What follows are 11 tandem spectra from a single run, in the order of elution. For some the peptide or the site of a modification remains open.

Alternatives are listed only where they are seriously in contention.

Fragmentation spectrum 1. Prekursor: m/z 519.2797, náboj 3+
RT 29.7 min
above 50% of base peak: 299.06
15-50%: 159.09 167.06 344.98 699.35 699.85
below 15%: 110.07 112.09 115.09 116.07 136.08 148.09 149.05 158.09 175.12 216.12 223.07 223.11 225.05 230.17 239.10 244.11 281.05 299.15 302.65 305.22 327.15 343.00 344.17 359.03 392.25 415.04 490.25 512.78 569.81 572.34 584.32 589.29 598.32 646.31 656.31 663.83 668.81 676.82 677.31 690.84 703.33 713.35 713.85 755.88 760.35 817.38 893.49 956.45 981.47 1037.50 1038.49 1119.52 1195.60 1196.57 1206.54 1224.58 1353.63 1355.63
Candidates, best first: {"[TMTpro]-SYR[Dimethyl]GGGGGGGGWR": "moderate, 80%"}
Assigned peaks: 112.09 is immonium R-NH3 | 136.08 is immonium Y | 158.09 is y1-NH3 | 159.09 is immonium W | 175.12 is y1 | 305.22 is tag ion | 344.17 is y2-NH3 | 392.25 is b1 | 512.78 is b8^2 | 569.81 is b10^2 | 589.29 is y6 | 598.32 is b11^2 | 646.31 is y7 | 703.33 is y8 | 760.35 is y9 | 817.38 is y10 | 893.49 is b6-NH3

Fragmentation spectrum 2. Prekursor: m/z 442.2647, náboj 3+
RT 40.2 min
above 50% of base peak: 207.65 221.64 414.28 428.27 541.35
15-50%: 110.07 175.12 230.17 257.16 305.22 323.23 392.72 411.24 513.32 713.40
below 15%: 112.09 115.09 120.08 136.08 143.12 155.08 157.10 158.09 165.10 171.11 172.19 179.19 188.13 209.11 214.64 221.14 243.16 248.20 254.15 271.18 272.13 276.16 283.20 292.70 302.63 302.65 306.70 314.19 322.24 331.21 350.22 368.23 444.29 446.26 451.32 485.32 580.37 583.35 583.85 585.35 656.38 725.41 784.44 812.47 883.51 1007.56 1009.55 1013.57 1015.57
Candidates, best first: {"[TMTpro]-HAVGDIPGVR": "very high, 99%"}
Theoretical neutral mass: 1323.7584 Da
Assigned peaks: 110.07 is immonium H | 112.09 is immonium R-NH3 | 143.12 is internal AV-CO | 155.08 is internal PG | 157.10 is internal VG | 158.09 is y1-NH3 | 171.11 is internal AV | 175.12 is y1 | 214.64 is y4^2 | 221.64 is b1^2 | 254.15 is internal PGV | 257.16 is b2^2 | 271.18 is y5^2 | 272.13 is internal VGD | 305.22 is tag ion | 306.70 is b3^2 | 314.19 is y3-NH3 | 331.21 is y3 | 392.72 is b5^2 | 411.24 is y4-NH3 | 414.28 is a1 | 428.27 is y4 | 485.32 is a2 | 513.32 is b2 | 541.35 is y5 | 656.38 is y6 | 713.40 is y7 | 784.44 is b5 | 812.47 is y8 | 883.51 is y9

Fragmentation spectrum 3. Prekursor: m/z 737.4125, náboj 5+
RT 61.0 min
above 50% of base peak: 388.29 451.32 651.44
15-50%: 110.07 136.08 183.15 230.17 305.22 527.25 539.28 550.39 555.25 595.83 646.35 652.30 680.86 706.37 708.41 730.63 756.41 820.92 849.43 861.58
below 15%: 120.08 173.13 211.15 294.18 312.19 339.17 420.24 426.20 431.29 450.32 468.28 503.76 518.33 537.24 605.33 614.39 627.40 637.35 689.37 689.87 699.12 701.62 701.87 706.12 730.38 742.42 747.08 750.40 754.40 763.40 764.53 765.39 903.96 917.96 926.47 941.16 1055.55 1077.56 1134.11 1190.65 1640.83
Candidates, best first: {"[TMTpro]-RSEAEEAITSFN[Deamidated]GHK[TMTpro]PPGSSEPITVK[TMTpro] isolated at M+1": "high, 90%"}
Theoretical neutral mass: 3680.9831 Da
Assigned peaks: 110.07 is immonium H | 120.08 is immonium F | 183.15 is internal PI-CO | 211.15 is internal PI | 294.18 is internal PIT-H2O | 305.22 is tag ion | 312.19 is internal PIT | 339.17 is internal PPGS | 426.20 is internal PPGSS | 431.29 is y5^2 | 451.32 is y1 | 503.76 is b6^2 | 539.28 is b7^2 | 550.39 is y2 | 555.25 is internal PPGSSE | 595.83 is b8^2 | 627.40 is internal GHK[TMTpro] | 637.35 is b9-H2O^2 | 646.35 is b9^2 | 651.44 is y3 | 680.86 is b10-H2O^2 | 689.87 is b10^2 | 708.41 is y11^2 | 742.42 is internal N[Deamidated]GHK[TMTpro] | 754.40 is b11-H2O^2 | 756.41 is b15^3 | 763.40 is b11^2 | 764.53 is y4 | 820.92 is b12^2 | 849.43 is b13^2 | 861.58 is y5 | 917.96 is b14^2 | 941.16 is b21^3 | 1077.56 is b7 | 1134.11 is b15^2 | 1190.65 is b8 | 1640.83 is b12

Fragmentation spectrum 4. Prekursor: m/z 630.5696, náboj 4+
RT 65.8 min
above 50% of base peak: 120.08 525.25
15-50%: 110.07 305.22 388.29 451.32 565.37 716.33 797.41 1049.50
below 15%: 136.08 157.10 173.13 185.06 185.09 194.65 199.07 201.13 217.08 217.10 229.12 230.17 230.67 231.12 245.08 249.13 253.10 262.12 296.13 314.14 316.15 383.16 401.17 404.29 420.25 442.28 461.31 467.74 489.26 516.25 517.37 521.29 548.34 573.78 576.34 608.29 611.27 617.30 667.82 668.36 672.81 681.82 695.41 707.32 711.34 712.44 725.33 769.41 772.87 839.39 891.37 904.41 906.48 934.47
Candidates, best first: {"[TMTpro]-DTFEHDPSESIDEFNK[TMTpro] isolated at M+1": "very high, 99%"}
Theoretical neutral mass: 2517.2157 Da
Assigned peaks: 110.07 is immonium H | 120.08 is immonium F | 157.10 is internal PS-CO | 173.13 is internal SI-CO | 185.09 is internal PS | 199.07 is internal SE-H2O | 201.13 is internal SI | 217.08 is internal SE | 229.12 is internal ID | 231.12 is internal TF-H2O | 245.08 is internal DE | 249.13 is internal TF | 253.10 is internal HD | 262.12 is internal FN | 296.13 is internal PSE-H2O | 305.22 is tag ion | 314.14 is internal PSE | 316.15 is internal SID | 401.17 is internal PSES | 420.25 is b1 | 451.32 is y1 | 467.74 is b5^2 | 516.25 is b6-H2O^2 | 521.29 is b2 | 525.25 is b6^2 | 548.34 is y2-NH3 | 565.37 is y2 | 573.78 is b7^2 | 608.29 is b8-H2O^2 | 617.30 is b8^2 | 668.36 is b3 | 672.81 is b9-H2O^2 | 681.82 is b9^2 | 695.41 is y3-NH3 | 712.44 is y3 | 716.33 is b10-H2O^2 | 725.33 is b10^2 | 769.41 is a4 | 772.87 is b11-H2O^2 | 797.41 is b4 | 839.39 is b12^2 | 906.48 is a5 | 934.47 is b5 | 1049.50 is b6

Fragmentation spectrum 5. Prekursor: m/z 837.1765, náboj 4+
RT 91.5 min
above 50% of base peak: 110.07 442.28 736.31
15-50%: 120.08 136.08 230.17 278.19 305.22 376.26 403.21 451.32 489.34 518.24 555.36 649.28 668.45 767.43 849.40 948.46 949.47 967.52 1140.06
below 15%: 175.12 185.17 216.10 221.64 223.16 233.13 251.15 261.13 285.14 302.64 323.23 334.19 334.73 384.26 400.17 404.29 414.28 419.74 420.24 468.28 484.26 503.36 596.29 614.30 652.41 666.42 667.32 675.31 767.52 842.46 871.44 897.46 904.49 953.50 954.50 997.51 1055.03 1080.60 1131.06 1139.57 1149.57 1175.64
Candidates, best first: {"[TMTpro]-ALYDAELSQMQTHISDTSVVLSMDNNR isolated at M+3": "high, 95%"}
Theoretical neutral mass: 3341.6192 Da
Assigned peaks: 110.07 is immonium H | 136.08 is immonium Y | 175.12 is y1 | 216.10 is internal SQ | 223.16 is internal HI-CO | 251.15 is internal HI | 305.22 is tag ion | 376.26 is b1 | 403.21 is y3 | 489.34 is b2 | 518.24 is y4 | 649.28 is y5 | 652.41 is b3 | 736.31 is y6 | 767.43 is b4 | 849.40 is y7 | 948.46 is y8 | 949.47 is y8 13C | 953.50 is b14^2 | 967.52 is b6 | 1080.60 is b7 | 1139.57 is b18-H2O^2 | 1140.06 is b18-NH3^2

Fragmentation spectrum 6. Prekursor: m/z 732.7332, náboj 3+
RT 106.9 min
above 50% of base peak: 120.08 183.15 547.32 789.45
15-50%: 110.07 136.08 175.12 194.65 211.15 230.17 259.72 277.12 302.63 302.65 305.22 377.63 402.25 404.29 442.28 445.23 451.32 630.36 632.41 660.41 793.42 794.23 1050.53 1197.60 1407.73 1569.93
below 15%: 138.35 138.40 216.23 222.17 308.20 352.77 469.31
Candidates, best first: {"[TMTpro]-QNLEPLFEQYIN[Deamidated]NLR": "very high, 98%"}
Theoretical neutral mass: 2195.1547 Da
Assigned peaks: 120.08 is immonium F | 136.08 is immonium Y | 175.12 is y1 | 183.15 is internal PL-CO | 211.15 is internal PL | 277.12 is internal FE | 305.22 is tag ion | 402.25 is y3 | 547.32 is b2 | 630.36 is y5 | 632.41 is a3 | 660.41 is b3 | 789.45 is b4 | 793.42 is y6 | 1050.53 is y8 | 1197.60 is y9 | 1407.73 is y11

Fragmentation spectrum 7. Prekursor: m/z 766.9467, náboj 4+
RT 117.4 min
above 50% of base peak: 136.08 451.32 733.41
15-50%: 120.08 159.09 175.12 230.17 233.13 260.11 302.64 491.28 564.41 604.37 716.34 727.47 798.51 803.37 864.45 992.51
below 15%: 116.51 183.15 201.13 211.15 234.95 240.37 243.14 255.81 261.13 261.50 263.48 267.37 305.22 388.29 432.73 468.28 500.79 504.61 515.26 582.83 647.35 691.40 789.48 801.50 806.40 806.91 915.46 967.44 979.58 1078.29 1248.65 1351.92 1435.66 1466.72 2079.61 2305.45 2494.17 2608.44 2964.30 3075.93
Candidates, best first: {"[TMTpro]-ADLEMQIENLK[TMTpro]EELAYLK[TMTpro] isolated at M+2": "very high, 98%"}
Theoretical neutral mass: 3061.7191 Da
Assigned peaks: 136.08 is immonium Y | 243.14 is internal LE | 260.11 is internal MQ | 305.22 is tag ion | 451.32 is y1 | 491.28 is b2 | 564.41 is y2 | 604.37 is b3 | 691.40 is internal K[TMTpro]EE | 727.47 is y3 | 733.41 is b4 | 789.48 is internal ENLK[TMTpro] | 798.51 is y4 | 801.50 is y8^2 | 864.45 is b5 | 979.58 is y11^2 | 992.51 is b6

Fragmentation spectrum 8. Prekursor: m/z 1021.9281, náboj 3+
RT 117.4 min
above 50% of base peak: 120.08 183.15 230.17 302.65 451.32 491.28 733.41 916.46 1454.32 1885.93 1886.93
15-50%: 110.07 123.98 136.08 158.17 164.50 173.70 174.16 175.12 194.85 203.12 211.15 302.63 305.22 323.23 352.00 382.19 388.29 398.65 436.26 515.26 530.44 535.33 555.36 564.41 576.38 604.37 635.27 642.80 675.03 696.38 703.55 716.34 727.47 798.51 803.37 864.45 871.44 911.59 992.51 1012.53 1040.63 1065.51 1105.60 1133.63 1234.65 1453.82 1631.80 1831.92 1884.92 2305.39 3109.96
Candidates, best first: {"[TMTpro]-ADLEMQIENLK[TMTpro]EELAYLK[TMTpro] isolated at M+1": "high, 95%"}
Theoretical neutral mass: 3061.7191 Da
Assigned peaks: 136.08 is immonium Y | 305.22 is tag ion | 451.32 is y1 | 491.28 is b2 | 564.41 is y2 | 576.38 is a3 | 604.37 is b3 | 727.47 is y3 | 733.41 is b4 | 798.51 is y4 | 864.45 is b5 | 911.59 is y5 | 992.51 is b6 | 1040.63 is y6 | 1105.60 is b7 | 1234.65 is b8

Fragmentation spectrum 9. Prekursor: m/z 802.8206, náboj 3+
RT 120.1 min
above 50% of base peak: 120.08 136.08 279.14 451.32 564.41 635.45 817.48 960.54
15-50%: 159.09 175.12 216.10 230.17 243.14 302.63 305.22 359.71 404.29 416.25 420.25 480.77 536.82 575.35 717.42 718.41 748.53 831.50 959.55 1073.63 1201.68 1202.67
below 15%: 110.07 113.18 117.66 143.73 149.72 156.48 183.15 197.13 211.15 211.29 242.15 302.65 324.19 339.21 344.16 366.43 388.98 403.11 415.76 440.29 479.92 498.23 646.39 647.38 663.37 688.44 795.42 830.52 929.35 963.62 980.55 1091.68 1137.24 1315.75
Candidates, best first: {"[TMTpro]-N[Deamidated]VQALEIELQSQLALK[TMTpro]": "very high, 99%"}
Theoretical neutral mass: 2405.4027 Da
Assigned peaks: 305.22 is tag ion | 344.16 is internal QSQ | 420.25 is b1 | 451.32 is y1 | 564.41 is y2 | 635.45 is y3 | 647.38 is b3 | 718.41 is b4 | 748.53 is y4 | 831.50 is b5 | 960.54 is b6 | 963.62 is y6 | 1073.63 is b7 | 1091.68 is y7 | 1202.67 is b8 | 1315.75 is b9

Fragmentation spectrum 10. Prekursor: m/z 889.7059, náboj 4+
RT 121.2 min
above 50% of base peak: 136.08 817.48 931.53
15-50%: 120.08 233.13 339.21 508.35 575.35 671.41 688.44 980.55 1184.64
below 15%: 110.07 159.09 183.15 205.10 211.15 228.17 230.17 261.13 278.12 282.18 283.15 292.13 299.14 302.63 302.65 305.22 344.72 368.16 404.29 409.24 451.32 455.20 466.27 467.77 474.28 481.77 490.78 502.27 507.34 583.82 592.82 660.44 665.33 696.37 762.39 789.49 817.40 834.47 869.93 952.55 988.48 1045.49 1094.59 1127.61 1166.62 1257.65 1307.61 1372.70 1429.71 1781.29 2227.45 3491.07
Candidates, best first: {"[TMTpro]-VGNIEYFGMGGYYGFPLQYYPYYGK[TMTpro] isolated at M+1": "high, 95%"}
Theoretical neutral mass: 3553.7554 Da
Assigned peaks: 120.08 is immonium F | 136.08 is immonium Y | 183.15 is internal PL-CO | 205.10 is internal FG | 211.15 is internal PL | 233.13 is internal YP-CO | 261.13 is internal YP | 278.12 is internal GGY | 292.13 is internal QY | 305.22 is tag ion | 339.21 is internal PLQ | 368.16 is internal YFG | 404.29 is b1 | 451.32 is y1 | 455.20 is internal QYY | 466.27 is y5^2 | 502.27 is internal PLQY | 508.35 is y2 | 575.35 is b3 | 660.44 is a4 | 665.33 is internal PLQYY | 671.41 is y3 | 688.44 is b4 | 762.39 is internal PLQYYP | 789.49 is a5 | 817.48 is b5 | 834.47 is y4 | 931.53 is y5 | 952.55 is a6 | 980.55 is b6 | 1094.59 is y6 | 1127.61 is b7 | 1166.62 is b8-H2O | 1184.64 is b8 | 1257.65 is y7 | 1372.70 is b10

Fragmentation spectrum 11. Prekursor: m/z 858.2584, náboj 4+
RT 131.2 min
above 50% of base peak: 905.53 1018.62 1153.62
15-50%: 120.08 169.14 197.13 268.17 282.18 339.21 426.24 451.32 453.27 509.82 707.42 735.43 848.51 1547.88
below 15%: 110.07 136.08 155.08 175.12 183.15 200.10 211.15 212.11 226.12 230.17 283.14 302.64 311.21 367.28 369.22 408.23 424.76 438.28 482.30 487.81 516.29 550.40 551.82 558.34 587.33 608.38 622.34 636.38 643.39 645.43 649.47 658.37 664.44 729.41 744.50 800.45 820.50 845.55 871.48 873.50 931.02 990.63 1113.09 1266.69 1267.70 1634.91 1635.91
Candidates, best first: {"[TMTpro]-ETSLLGLPVAAVPGALSPLAIPNAAAAAAAAAAGR isolated at M+2": "high, 90%"}
Theoretical neutral mass: 3426.9523 Da
Assigned peaks: 155.08 is internal PG | 169.14 is internal PV-CO | 175.12 is y1 | 183.15 is internal LP-CO | 197.13 is internal PV | 200.10 is internal AAG | 211.15 is internal LP | 212.11 is internal PN | 226.12 is internal PGA | 268.17 is internal GLP | 282.18 is internal PLA | 283.14 is internal PNA | 339.21 is internal PVAA | 369.22 is internal ALSP | 426.24 is internal PGALS | 438.28 is internal PVAAV | 516.29 is y6 | 587.33 is y7 | 622.34 is b3 | 658.37 is y8 | 729.41 is y9 | 735.43 is b4 | 800.45 is y10 | 848.51 is b5 | 871.48 is y11 | 905.53 is b6 | 990.63 is a7 | 1018.62 is b7 | 1153.62 is y14 | 1266.69 is y15 | 1267.70 is y15 13C | 1547.88 is y18 | 1634.91 is y19 | 1635.91 is y19 13C

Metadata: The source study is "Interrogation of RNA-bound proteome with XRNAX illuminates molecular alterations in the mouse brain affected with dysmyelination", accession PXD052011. The specimen is from Mus musculus. The study used XRNAX RNA-protein interactome capture after UV crosslinking of mouse brain homogenates to profile RNA-bound proteins in dysmyelinated (shiverer) brain compared with wild type, alongside whole brain proteomics. Homogenization by cryo-pulverization or Dounce homogenization was also compared. Samples were TMT-multiplexed, so each run holds several conditions. The sample: material: whole brain. The digest was prepared with trypsin. Instrument: Q Exactive HF-X (fragmentation by HCD).